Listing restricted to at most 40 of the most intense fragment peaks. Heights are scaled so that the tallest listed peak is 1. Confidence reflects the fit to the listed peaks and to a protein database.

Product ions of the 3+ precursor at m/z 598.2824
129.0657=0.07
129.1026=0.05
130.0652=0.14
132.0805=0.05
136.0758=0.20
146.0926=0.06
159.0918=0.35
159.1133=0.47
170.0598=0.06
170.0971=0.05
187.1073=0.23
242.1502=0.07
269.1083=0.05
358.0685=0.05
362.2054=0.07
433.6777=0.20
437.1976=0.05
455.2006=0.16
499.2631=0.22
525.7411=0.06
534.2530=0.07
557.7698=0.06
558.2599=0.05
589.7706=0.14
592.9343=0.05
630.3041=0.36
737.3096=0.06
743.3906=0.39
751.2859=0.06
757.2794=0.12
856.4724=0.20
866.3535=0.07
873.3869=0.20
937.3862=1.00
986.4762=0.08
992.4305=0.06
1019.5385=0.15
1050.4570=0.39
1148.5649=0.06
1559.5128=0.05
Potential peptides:
  WTNNEEYLIMHTNK (99%)
Modified residues: none
Formula: C79H117N21O25S
Share of listed intensity explained: 40%
Bond coverage: 6 of 13
Protein's organism: Trichoplusia ni
Measured neutral mass: 1791.825 Da
Stretches of unproven order: W1-E6, T12-K14
Annotated peaks: [(129.1026, "y1-H2O"), (136.0758, "Imm-Y"), (159.0918, "Imm-W"), (269.1083, "MH internal"), (362.2054, "y3"), (499.2631, "y4"), (630.3041, "y5"), (743.3906, "y6"), (757.2794, "b6-NH3"), (856.4724, "y7"), (1019.5385, "y8"), (1050.4570, "b8")]

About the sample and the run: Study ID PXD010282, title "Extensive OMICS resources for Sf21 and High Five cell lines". Species in the dataset: Spodoptera frugiperda and Trichoplusia ni. Sample conditions: strain: High Five; material: cells; extract: tryptic peptides, high pH reversed-phase prefractionated; method: MaxQuant Andromeda peak list, HCD FTMS. The digest was prepared with trypsin. Fragments with a clear isotope pattern were recalculated as singly charged ions.